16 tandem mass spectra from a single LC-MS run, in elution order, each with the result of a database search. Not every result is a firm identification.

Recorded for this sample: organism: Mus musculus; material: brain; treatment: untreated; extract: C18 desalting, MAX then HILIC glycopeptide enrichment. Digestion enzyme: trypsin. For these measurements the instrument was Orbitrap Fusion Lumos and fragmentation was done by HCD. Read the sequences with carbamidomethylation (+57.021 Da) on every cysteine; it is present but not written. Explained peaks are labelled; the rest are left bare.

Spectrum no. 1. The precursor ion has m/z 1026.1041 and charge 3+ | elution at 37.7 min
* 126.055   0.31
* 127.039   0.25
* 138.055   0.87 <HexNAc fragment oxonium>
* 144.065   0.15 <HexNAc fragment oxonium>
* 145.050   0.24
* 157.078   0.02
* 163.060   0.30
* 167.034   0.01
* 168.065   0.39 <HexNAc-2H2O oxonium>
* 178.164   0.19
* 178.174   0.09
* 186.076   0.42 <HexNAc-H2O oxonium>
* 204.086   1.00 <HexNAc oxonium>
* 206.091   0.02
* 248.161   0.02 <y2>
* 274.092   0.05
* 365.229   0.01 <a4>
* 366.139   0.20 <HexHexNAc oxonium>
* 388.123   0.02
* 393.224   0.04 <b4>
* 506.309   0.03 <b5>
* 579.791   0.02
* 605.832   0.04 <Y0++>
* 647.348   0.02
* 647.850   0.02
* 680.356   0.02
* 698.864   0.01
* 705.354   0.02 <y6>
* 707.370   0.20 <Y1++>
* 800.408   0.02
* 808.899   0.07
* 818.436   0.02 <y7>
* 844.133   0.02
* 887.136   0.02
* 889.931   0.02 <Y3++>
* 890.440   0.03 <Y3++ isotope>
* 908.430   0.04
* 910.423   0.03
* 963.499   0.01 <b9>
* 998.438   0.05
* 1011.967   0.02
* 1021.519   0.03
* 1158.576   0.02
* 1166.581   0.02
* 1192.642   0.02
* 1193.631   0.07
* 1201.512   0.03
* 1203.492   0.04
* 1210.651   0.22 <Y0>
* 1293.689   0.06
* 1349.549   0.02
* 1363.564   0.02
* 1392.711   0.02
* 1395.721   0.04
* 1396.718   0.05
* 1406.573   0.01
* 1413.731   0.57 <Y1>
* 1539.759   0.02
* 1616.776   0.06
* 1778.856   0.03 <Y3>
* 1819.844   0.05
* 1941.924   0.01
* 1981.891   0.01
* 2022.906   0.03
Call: VGVHINNTQTK with an N-glycan of about 1865 Da, composition not settled, taking the precursor as the M+1 isotope peak
Match probability: 90%

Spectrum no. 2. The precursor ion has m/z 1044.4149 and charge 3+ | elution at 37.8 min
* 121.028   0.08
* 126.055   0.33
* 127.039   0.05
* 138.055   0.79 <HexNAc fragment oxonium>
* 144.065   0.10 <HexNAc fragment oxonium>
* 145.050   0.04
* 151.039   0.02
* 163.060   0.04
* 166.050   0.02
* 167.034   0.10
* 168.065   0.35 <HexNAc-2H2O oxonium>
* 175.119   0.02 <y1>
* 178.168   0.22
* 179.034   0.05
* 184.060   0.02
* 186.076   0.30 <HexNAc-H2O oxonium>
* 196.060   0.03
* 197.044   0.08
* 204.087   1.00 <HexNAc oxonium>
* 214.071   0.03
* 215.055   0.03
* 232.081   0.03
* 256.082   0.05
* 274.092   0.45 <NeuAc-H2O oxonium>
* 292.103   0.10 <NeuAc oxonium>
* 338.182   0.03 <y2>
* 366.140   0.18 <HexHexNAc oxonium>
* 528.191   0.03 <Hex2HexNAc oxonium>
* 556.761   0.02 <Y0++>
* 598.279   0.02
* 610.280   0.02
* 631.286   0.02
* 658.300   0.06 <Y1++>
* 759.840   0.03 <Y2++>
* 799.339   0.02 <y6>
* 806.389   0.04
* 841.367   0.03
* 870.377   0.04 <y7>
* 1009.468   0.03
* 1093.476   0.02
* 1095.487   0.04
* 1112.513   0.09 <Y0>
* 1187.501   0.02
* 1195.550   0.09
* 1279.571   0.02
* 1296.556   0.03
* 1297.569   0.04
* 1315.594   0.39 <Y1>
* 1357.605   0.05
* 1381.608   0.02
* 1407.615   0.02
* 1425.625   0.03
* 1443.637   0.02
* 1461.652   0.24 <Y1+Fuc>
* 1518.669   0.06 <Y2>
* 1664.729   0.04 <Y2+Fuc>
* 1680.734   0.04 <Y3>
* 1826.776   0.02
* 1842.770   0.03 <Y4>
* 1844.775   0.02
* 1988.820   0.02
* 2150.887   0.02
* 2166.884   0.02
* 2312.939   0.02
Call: KN[Glycan:HexNAc3Hex6Fuc1NeuAc1]ASNMEYR
Match probability: 90%
Matched intensity: 70%
Bonds covered: 4 of 8
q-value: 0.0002

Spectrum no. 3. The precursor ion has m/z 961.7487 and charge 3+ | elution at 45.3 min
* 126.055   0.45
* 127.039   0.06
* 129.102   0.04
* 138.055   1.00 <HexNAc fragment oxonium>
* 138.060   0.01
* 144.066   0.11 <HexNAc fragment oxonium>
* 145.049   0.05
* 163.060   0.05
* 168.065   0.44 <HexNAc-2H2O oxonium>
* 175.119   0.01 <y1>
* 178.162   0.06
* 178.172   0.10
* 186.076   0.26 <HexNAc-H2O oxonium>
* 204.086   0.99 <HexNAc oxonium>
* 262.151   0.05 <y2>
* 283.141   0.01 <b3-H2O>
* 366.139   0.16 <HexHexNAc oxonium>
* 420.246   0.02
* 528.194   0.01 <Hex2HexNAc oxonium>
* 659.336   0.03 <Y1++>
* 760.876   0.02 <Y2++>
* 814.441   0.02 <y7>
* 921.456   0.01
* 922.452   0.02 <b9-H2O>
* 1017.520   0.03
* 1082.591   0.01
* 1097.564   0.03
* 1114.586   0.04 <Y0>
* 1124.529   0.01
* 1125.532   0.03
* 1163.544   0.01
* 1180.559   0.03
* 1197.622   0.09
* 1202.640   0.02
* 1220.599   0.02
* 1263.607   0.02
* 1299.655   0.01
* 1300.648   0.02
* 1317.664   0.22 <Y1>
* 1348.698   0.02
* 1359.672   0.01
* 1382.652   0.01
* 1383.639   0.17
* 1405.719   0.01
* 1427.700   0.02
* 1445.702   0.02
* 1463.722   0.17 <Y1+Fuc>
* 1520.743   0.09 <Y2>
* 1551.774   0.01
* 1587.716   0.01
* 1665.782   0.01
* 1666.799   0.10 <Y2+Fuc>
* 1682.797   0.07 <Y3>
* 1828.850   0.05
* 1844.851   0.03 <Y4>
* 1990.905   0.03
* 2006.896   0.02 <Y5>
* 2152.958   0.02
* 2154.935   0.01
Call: DGKPLLN[Glycan:HexNAc4Hex5Fuc1]DSR
Match probability: 90%
Matched intensity: 71%
Bonds covered: 3 of 9
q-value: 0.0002

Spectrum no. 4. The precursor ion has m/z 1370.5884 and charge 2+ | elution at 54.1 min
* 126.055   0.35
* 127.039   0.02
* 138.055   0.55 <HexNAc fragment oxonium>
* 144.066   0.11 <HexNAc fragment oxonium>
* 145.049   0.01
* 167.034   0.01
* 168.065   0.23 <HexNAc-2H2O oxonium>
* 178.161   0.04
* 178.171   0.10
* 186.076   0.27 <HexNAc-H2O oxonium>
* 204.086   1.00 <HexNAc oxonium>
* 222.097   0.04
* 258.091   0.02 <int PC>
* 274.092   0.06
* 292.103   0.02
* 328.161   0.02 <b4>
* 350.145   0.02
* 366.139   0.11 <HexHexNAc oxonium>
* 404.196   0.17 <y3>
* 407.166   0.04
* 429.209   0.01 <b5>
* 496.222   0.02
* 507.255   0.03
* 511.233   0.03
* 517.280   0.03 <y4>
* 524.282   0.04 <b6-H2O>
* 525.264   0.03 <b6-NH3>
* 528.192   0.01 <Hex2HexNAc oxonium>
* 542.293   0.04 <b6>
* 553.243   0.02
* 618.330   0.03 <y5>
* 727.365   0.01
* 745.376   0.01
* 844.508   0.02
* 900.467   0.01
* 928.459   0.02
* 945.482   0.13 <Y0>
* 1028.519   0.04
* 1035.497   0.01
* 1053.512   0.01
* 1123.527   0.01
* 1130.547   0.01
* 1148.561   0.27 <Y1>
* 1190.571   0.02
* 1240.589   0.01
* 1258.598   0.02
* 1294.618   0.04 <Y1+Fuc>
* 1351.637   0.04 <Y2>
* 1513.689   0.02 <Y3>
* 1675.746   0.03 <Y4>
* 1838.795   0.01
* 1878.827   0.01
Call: GGNVTLPCK, glycosylated (about 1794 Da of glycan, composition uncertain), taking the precursor as the M+1 isotope peak
Match probability: 90%

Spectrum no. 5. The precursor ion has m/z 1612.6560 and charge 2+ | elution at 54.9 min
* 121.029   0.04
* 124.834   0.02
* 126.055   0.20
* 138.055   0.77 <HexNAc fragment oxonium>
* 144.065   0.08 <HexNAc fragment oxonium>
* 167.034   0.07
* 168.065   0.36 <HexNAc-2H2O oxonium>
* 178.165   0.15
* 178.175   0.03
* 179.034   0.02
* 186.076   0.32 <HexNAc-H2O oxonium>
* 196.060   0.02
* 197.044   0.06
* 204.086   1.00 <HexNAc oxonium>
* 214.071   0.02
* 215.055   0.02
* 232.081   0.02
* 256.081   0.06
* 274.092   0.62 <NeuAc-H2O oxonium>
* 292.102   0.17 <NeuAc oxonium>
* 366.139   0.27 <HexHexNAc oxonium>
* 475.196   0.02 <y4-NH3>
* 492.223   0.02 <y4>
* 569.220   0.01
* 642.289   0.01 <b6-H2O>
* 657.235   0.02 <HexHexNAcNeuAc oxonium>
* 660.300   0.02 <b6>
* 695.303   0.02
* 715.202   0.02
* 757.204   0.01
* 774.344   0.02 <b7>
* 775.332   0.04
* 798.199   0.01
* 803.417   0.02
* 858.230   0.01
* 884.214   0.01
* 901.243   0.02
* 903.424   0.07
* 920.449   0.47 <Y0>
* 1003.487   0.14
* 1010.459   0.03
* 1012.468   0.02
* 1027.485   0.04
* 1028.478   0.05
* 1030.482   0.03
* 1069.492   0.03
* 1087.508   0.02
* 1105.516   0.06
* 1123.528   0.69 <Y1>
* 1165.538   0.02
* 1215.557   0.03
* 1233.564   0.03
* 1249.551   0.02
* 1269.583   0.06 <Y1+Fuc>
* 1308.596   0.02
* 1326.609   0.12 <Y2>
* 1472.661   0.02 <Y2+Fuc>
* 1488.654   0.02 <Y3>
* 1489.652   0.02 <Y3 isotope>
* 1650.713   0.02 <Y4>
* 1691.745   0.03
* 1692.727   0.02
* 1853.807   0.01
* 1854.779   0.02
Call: LSVECAN[Glycan:HexNAc6Hex4Fuc1NeuAc1]K
Match probability: 90%
Matched intensity: 76%
Bonds covered: 3 of 7
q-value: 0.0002
Source protein: Synaptophysin (Syp, Q62277)
Taxon: Mus musculus

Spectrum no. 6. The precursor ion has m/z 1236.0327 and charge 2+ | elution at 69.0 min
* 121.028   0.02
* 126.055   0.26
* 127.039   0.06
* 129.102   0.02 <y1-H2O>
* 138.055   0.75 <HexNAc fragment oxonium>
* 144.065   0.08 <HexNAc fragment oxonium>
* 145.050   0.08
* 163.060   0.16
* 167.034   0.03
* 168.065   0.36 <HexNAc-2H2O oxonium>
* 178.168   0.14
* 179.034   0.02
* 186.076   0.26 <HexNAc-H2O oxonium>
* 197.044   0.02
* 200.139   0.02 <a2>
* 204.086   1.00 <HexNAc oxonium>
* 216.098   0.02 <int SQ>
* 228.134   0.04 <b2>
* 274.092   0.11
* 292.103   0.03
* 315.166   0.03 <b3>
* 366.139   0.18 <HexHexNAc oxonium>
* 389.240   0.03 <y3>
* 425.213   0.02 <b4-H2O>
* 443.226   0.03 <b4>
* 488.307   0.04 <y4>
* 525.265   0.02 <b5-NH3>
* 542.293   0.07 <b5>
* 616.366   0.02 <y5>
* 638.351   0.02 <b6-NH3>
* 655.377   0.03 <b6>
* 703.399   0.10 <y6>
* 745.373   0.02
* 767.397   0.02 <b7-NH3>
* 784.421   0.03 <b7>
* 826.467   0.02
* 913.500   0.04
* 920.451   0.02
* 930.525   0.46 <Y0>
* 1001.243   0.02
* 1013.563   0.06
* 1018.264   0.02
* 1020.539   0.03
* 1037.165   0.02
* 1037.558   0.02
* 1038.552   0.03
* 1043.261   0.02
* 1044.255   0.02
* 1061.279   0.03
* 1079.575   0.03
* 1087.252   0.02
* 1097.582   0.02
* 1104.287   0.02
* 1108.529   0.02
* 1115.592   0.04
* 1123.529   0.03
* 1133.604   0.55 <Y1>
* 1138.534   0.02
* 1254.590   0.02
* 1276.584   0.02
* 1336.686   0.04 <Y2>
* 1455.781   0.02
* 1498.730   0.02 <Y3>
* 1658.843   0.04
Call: NISQVLEK carrying about 1541 Da of N-glycan of unsettled composition
Match probability: 90%

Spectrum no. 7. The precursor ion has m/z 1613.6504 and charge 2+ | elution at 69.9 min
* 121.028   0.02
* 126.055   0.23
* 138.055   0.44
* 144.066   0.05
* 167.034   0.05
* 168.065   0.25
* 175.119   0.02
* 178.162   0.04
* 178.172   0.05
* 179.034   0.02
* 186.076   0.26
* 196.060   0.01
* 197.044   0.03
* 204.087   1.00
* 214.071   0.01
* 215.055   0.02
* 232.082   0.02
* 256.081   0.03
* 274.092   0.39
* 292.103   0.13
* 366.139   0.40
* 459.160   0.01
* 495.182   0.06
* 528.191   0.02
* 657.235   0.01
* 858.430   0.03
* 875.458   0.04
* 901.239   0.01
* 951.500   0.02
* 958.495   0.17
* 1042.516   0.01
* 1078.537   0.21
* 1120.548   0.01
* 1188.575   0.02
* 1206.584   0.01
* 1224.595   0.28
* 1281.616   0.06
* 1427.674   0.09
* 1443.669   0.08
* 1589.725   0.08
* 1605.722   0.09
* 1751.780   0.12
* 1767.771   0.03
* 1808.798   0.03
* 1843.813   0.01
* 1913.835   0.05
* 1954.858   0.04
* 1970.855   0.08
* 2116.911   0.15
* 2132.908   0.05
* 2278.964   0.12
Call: unassigned

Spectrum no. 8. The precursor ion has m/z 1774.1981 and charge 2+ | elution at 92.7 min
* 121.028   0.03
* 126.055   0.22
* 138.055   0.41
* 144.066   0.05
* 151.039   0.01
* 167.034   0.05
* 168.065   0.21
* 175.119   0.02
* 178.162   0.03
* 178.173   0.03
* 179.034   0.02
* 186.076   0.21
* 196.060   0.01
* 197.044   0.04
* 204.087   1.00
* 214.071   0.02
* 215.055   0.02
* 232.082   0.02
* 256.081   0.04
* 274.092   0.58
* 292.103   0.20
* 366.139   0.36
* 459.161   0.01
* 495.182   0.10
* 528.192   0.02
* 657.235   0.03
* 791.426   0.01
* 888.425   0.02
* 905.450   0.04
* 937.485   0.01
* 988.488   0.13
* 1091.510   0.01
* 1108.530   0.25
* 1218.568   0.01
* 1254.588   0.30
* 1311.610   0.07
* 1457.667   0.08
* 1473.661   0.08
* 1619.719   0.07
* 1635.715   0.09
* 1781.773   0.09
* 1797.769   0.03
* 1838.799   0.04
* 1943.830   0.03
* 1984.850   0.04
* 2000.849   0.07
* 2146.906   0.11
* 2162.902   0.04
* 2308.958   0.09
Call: no reliable match

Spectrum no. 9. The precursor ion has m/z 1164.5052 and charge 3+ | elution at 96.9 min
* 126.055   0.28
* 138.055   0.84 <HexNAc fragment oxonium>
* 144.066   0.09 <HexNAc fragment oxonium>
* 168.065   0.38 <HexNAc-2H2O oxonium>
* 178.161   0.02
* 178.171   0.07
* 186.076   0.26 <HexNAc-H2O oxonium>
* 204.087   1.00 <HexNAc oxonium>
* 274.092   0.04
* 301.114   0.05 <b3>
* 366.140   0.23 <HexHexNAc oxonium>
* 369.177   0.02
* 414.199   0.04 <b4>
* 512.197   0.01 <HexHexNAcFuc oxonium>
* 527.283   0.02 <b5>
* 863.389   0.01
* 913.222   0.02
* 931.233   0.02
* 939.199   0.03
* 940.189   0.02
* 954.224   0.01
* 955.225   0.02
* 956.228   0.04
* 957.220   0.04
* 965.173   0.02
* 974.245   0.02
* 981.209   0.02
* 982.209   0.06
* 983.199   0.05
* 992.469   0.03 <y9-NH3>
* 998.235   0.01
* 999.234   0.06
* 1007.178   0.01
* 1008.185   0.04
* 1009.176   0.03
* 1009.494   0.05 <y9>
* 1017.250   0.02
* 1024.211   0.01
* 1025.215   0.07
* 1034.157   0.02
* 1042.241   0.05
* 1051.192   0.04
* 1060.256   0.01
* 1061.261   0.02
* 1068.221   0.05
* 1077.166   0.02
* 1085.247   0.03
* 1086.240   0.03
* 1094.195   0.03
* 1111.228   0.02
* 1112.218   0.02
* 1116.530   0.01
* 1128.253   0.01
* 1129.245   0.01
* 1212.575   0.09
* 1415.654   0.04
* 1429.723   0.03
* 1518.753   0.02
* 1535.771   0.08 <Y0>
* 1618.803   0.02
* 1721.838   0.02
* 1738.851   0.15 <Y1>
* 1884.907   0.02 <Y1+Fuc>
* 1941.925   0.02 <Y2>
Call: DGQLLPSSNYSNIK with an N-glycan of about 1956 Da, composition not settled
Match probability: 90%

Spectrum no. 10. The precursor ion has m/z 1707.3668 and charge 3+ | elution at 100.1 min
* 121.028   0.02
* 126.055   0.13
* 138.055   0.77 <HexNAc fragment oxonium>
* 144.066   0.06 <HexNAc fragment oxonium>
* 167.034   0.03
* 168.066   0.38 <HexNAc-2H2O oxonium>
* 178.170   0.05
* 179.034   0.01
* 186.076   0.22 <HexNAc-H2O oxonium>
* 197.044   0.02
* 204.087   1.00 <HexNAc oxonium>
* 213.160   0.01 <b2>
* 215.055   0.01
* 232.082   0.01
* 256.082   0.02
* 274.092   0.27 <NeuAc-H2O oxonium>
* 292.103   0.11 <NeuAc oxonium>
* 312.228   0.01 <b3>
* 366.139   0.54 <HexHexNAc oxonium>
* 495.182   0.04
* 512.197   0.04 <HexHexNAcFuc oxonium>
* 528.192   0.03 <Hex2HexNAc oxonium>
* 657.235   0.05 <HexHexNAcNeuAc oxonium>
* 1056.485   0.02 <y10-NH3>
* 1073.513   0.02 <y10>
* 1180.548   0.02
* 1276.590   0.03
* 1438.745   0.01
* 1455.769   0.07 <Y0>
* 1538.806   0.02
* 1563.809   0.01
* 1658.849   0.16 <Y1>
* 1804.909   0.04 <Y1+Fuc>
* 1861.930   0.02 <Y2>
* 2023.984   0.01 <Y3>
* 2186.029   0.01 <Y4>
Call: VLVAPPSEEAN[Glycan:HexNAc6Hex7Fuc1NeuAc4]TTK at M+1
Match probability: 90%
Matched intensity: 90%
Bonds covered: 3 of 13
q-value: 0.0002
Source protein: Excitatory amino acid transporter 2 (Slc1a2, P43006)
Taxon: Mus musculus

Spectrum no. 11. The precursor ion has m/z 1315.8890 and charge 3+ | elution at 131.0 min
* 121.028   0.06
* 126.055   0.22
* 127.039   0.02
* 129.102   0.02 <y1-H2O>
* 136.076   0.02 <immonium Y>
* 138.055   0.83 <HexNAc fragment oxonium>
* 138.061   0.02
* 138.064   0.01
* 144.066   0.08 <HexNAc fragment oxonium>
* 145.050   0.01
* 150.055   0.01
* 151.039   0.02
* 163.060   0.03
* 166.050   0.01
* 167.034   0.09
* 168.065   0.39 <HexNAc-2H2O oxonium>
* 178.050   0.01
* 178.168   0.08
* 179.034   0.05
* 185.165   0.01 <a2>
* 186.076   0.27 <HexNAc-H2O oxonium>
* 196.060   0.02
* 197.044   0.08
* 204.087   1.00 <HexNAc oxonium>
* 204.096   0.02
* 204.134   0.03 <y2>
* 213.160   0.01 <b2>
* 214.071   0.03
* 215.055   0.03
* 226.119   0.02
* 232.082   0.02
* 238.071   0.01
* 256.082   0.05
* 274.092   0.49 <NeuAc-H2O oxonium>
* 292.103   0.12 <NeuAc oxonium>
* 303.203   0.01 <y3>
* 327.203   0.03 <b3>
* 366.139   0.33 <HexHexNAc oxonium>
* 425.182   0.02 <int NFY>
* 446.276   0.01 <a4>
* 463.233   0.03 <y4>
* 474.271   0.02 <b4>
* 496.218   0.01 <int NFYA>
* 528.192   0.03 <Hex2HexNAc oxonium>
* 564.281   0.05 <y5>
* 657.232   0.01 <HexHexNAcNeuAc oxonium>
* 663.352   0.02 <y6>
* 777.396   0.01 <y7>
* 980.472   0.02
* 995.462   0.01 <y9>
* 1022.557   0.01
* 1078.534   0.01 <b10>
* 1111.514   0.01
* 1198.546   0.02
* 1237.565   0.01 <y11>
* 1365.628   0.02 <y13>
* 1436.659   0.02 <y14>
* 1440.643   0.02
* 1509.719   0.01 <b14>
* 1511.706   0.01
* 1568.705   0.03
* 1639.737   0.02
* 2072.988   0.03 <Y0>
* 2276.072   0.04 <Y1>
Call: VINFYAGANQSMNVTCVGK, carrying an N-glycan of composition HexNAc3Hex6NeuAc1 (+1872.650 Da) at an undetermined site
Match probability: 90%

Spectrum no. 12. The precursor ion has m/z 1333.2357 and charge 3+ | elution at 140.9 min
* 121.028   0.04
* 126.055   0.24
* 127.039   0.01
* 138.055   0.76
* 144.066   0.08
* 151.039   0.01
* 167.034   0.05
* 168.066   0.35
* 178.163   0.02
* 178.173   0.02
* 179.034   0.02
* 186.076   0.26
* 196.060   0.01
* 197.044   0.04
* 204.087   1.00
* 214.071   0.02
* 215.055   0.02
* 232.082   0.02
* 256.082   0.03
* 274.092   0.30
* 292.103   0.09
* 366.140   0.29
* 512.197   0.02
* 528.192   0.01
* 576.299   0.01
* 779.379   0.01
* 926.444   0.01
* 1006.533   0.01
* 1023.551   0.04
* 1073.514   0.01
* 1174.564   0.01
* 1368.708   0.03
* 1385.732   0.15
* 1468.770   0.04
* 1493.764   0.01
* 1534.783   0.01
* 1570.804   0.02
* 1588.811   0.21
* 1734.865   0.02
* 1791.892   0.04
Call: unassigned

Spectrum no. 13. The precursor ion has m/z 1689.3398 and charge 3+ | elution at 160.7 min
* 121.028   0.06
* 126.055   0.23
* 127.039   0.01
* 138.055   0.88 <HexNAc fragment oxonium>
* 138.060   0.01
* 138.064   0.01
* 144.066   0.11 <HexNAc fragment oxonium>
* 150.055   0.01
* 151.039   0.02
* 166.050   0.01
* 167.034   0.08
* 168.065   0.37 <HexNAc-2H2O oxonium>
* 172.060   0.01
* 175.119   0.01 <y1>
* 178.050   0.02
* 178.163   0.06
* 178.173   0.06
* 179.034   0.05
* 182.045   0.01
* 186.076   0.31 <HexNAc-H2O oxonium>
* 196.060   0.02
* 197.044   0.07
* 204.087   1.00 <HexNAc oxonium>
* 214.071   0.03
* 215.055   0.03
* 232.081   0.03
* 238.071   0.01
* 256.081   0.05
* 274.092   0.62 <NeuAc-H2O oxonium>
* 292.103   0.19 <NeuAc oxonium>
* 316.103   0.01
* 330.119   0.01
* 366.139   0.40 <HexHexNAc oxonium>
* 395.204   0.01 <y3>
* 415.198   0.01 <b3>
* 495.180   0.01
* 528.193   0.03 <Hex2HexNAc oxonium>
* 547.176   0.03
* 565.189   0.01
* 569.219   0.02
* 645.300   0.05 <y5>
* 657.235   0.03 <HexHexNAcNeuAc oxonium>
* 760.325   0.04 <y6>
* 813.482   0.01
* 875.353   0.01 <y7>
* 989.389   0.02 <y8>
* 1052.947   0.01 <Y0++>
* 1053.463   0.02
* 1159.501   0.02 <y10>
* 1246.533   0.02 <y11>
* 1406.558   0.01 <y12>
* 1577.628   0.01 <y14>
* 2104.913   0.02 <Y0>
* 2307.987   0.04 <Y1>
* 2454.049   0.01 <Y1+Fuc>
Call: LDWLGN[Glycan:HexNAc7Hex5Fuc1NeuAc2]CSGLNDDSYGYR at M+1
Match probability: 90%
Matched intensity: 80%
Bonds covered: 11 of 17
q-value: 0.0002
Source protein: Sodium/potassium-transporting ATPase subunit beta-1 (Atp1b1, P14094)
Taxon: Mus musculus

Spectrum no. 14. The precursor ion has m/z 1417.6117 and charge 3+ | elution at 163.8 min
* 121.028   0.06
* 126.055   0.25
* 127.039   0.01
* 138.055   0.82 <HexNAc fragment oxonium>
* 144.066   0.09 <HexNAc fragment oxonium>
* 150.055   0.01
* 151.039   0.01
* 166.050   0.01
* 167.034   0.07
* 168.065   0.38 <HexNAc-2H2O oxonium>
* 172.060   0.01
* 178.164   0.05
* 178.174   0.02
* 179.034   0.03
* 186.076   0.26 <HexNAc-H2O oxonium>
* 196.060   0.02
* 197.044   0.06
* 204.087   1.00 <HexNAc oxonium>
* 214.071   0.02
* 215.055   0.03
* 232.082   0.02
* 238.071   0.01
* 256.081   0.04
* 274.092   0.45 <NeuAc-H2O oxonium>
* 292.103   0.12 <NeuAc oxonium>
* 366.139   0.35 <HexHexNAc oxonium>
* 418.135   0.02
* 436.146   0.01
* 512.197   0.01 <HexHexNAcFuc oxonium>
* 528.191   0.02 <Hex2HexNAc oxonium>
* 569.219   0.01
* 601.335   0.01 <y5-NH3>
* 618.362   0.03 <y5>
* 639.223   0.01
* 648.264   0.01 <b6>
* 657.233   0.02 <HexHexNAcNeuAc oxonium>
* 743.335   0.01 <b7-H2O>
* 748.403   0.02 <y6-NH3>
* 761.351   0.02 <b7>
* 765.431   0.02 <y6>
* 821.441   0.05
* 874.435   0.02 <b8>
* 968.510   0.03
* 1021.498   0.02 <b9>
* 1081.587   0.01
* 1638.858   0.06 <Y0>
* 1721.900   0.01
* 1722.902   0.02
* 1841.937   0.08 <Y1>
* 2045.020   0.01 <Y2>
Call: MTQESALIFPFLNK carrying about 2612 Da of N-glycan of unsettled composition
Match probability: 90%

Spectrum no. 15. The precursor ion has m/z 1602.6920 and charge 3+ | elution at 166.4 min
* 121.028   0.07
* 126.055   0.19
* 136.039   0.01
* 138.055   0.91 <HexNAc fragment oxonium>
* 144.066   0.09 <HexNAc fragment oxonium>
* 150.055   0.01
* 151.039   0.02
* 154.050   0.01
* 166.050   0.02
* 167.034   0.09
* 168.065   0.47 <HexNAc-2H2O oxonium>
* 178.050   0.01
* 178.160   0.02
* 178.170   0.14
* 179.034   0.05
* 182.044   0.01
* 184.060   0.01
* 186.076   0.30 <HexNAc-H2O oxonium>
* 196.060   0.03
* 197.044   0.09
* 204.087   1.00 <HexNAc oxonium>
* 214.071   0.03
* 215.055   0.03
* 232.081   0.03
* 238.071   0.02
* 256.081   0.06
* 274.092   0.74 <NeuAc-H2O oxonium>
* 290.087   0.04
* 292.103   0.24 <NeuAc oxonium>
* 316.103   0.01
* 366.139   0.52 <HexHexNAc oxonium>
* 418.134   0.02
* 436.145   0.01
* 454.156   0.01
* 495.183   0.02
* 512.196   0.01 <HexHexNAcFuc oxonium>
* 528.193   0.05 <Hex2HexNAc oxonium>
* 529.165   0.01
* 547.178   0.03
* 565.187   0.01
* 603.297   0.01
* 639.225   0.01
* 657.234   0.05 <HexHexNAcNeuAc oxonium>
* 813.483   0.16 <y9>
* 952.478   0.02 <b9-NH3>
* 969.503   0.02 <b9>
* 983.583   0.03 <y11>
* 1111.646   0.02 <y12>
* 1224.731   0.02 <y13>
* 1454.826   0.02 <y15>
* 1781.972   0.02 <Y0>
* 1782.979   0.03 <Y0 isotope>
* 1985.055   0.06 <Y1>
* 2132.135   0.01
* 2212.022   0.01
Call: NNVTEIQGIPGAASGLIK plus an N-glycan near 3024 Da; its composition is open
Match probability: 90%

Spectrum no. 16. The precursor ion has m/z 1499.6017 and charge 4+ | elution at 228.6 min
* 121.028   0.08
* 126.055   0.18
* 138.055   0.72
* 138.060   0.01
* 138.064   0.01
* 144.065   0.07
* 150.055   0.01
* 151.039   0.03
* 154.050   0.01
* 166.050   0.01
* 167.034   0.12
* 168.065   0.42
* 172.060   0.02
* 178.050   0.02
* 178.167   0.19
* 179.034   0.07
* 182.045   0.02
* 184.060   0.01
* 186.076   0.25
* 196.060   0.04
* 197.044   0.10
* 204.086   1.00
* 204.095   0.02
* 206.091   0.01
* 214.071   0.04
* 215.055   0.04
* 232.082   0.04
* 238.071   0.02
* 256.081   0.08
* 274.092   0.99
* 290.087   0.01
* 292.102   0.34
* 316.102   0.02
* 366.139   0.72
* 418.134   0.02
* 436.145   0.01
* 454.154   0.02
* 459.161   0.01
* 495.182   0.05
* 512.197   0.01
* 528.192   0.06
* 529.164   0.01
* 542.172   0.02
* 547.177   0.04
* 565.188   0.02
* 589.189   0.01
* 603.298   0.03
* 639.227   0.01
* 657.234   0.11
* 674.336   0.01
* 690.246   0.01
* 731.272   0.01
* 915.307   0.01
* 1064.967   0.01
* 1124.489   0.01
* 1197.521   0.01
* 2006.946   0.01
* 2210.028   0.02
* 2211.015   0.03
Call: unknown